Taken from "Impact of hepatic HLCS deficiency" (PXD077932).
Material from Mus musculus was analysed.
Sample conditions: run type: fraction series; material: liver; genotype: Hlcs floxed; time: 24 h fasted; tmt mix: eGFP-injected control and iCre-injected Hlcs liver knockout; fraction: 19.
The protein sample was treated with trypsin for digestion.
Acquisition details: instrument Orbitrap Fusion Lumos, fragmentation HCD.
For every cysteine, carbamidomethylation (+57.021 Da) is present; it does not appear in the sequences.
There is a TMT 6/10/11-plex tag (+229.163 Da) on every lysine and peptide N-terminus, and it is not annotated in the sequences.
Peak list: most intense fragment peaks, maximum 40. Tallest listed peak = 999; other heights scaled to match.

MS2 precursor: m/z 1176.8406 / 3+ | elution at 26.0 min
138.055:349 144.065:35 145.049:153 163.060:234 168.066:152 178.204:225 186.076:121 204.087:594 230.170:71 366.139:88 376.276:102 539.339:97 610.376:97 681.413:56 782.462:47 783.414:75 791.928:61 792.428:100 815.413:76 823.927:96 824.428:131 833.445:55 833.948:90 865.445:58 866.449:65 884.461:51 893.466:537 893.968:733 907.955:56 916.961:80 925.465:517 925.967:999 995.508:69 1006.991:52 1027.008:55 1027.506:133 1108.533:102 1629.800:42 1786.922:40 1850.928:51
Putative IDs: {"AM(ox)SSNETAAYK plus an N-glycan near 1882 Da; its composition is open": 0.90}
Ions assigned:
ion	m/z
Y1²⁺ iso1	925.97
ox HexNAc	204.09
Y1²⁺	925.47
ox HexNAc fragment	138.06
ox HexNAc-2H2O	168.07
Y2²⁺ iso1	1027.51
Y0²⁺ iso1	824.43
ox HexNAc-H2O	186.08
y1	376.28
y3	610.38
y2	539.34
Y0²⁺	823.93
ox HexHexNAc	366.14
intact tag	230.17
y4	681.41
Y2²⁺	1027.01
y5	782.46
ox HexNAc fragment	144.07